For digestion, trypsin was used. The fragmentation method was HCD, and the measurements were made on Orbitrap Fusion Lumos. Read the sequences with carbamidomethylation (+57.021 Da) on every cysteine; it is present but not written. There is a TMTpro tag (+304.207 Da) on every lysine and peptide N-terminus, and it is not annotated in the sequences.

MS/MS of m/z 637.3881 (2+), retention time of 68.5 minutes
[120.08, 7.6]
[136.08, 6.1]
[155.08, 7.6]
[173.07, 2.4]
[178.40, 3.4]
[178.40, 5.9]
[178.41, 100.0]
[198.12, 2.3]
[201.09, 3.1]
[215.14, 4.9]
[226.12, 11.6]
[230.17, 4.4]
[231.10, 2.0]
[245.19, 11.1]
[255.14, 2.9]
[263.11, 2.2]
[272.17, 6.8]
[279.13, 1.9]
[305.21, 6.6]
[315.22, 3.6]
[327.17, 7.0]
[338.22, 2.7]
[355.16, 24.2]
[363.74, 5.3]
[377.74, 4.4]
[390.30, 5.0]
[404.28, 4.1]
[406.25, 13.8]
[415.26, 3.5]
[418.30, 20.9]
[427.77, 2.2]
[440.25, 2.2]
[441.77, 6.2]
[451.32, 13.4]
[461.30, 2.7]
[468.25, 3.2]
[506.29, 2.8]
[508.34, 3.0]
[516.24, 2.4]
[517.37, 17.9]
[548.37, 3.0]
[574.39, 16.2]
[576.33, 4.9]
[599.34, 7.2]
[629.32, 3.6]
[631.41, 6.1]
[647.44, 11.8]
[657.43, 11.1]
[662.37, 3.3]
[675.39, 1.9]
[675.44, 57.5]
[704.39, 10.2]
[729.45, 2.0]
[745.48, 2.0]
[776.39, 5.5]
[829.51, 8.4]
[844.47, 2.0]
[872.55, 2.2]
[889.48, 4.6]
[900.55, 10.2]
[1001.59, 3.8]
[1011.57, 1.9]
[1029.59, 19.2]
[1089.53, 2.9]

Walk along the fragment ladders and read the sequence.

The uncharged mass of the precursor at m/z 637.3881 (2+) is 1272.762 Da.

Reading from the N-terminal end, the b series starts at a proton (1.007):
b1 418.30: +417.29 = L/I with the terminal +304.21
b2 517.37: +99.07 = V
b3 574.39: +57.02 = G
b4 675.44: +101.05 = T
b6 829.51: +154.07 = a gap that may be G + P (this step gives no order)
b7 900.55: +71.04 = A
b8 1029.59: +129.04 = E
What is left from the last b ion to MH+ less water: 226.17 = a mass that would fit L/I + L/I

These steps get as far as LVGT<gap 154.07>AE<gap 226.17>, leaving the gaps open. Each L may be isoleucine.

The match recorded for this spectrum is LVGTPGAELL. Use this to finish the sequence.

154.07 = PG (calculated 154.074)
226.17 = LL (calculated 226.168)
Total: 1272.761 Da calculated, 1272.762 Da from the precursor.

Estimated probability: 0.99
What each peak is: 245.19 [y2], 599.34 [y6], 418.30 [b1], 517.37 [b2], 574.39 [b3], 675.44 [b4], 829.51 [b6], 900.55 [b7], 1029.59 [b8], 657.43 [b4-H2O], 1011.57 [b8-H2O], 390.30 [a1], 647.44 [a4], 872.55 [a7], 1001.59 [a8], 226.12 [int. PGA], 327.17 [int. TPGA], 355.16 [int. PGAE], 468.25 [int. PGAEL], 305.21 [cleaved tag]